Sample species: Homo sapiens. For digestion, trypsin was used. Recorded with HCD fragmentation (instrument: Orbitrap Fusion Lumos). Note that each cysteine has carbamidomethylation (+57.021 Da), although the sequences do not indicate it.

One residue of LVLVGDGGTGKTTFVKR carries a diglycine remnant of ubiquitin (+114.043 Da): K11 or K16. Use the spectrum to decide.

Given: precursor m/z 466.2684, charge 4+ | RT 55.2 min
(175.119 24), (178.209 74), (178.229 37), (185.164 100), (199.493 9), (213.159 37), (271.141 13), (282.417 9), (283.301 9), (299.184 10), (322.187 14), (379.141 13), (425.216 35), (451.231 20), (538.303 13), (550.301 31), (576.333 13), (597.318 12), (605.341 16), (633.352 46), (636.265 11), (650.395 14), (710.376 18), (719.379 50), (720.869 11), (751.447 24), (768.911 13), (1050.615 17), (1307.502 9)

The evidence from y5 at 650.395 and y6 at 751.447 fits K11 and not K16. Modified at K11: LVLVGDGGTGK(gg)TTFVKR.

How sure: 99%
Marked peaks: a2 at 185.164; y13(2+) at 719.379; y11(2+) at 633.352; b2 at 213.159; y6 at 751.447; y1 at 175.119; y13-H2O(2+) at 710.376; y8 at 1050.615; y5 at 650.395; y9(2+) at 576.333; y14(2+) at 768.911